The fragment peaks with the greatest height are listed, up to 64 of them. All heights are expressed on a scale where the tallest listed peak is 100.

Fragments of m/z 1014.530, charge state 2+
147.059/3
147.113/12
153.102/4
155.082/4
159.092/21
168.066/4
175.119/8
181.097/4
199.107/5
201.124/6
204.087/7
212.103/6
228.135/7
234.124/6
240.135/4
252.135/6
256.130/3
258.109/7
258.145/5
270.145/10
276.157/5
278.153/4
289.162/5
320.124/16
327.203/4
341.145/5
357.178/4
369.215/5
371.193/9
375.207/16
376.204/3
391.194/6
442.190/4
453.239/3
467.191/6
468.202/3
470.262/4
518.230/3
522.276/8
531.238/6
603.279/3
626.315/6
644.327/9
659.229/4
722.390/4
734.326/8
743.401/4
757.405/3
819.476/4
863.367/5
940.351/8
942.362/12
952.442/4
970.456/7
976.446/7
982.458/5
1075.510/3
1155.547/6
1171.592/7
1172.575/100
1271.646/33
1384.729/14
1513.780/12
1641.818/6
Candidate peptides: {"ISSVQEIVPVLEMANQ(deam)NR": "fair, 75%", "ISSVQEIVPVLEMAN(deam)QNR": "speculative, 20%"}
The peaks do not settle the modification site.
Assigned peaks (first sequence):
147.059/3 "unknown"
147.113/12 "unknown"
153.102/4 "unknown"
155.082/4 "unknown"
159.092/21 "unknown"
168.066/4 "unknown"
175.119/8 "y1"
181.097/4 "unknown"
199.107/5 "unknown"
201.124/6 "b2"
204.087/7 "unknown"
212.103/6 "unknown"
228.135/7 "VQ internal"
234.124/6 "unknown"
240.135/4 "unknown"
252.135/6 "unknown"
256.130/3 "unknown"
258.109/7 "QE internal"
258.145/5 "unknown"
270.145/10 "b3-H2O"
276.157/5 "unknown"
278.153/4 "unknown"
289.162/5 "y2"
320.124/16 "unknown"
327.203/4 "unknown"
341.145/5 "unknown"
357.178/4 "VQE internal"
369.215/5 "b4-H2O"
371.193/9 "QEI internal"
375.207/16 "unknown"
376.204/3 "unknown"
391.194/6 "unknown"
442.190/4 "unknown"
453.239/3 "unknown"
467.191/6 "unknown"
468.202/3 "unknown"
470.262/4 "VQEI internal"
518.230/3 "unknown"
522.276/8 "unknown"
531.238/6 "unknown"
603.279/3 "y5"
626.315/6 "b6-H2O"
644.327/9 "b6"
659.229/4 "unknown"
722.390/4 "unknown"
734.326/8 "y6"
743.401/4 "unknown"
757.405/3 "b7"
819.476/4 "unknown"
863.367/5 "y7"
940.351/8 "unknown"
942.362/12 "unknown"
952.442/4 "unknown"
970.456/7 "unknown"
976.446/7 "y8"
982.458/5 "unknown"
1075.510/3 "unknown"
1155.547/6 "y10-NH3"
1171.592/7 "unknown"
1172.575/100 "y10"
1271.646/33 "y11"
1384.729/14 "y12"
1513.780/12 "y13"
1641.818/6 "y14"

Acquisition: Origin (species): Trichuris suis. For digestion, trypsin was used. Instrument used: Q Exactive.